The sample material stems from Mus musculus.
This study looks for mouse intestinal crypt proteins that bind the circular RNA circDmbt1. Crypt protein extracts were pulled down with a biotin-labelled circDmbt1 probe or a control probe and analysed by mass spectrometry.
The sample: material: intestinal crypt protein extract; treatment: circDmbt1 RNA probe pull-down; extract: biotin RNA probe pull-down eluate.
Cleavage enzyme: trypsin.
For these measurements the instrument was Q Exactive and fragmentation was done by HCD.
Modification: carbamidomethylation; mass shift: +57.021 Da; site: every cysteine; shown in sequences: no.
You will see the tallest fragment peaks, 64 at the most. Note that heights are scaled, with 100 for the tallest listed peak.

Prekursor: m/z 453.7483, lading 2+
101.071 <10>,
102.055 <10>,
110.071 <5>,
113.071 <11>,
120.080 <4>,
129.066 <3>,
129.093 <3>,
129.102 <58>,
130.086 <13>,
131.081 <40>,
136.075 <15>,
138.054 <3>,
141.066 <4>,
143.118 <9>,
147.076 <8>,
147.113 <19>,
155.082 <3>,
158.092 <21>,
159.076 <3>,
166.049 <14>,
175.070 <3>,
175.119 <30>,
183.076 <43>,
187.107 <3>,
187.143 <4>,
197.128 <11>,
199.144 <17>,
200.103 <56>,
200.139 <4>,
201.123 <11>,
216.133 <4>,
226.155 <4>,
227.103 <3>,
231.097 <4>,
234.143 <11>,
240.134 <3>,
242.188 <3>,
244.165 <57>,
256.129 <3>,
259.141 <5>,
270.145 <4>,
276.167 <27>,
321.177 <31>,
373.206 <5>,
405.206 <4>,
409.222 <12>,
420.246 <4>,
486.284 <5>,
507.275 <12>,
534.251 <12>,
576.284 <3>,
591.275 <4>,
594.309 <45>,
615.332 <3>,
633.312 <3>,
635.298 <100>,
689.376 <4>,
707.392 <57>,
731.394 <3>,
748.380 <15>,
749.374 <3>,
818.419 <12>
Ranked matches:
- AQLSSVSSK	0.99
Formula: C37H67N11O15
Calculated mass: 905.4818 Da
Backbone bonds with an ion: 7 of 8
Protein match: Zinc finger CCCH-type antiviral protein 1 (Zc3hav1, Q3UPF5)
Location: 303-311
Organism: Mus musculus
Annotated peaks: {"immonium Q": 101.071, "y1-18": 129.102, "y1-17": 130.086, "y1": 147.113, "b2-17": 183.076, "b2": 200.103, "y2-18": 216.133, "y2": 234.143, "y3": 321.177, "y8-18^2": 409.222, "y4": 420.246, "y5": 507.275, "y6": 594.309, "y7-18": 689.376, "y7": 707.392, "y8-17": 818.419}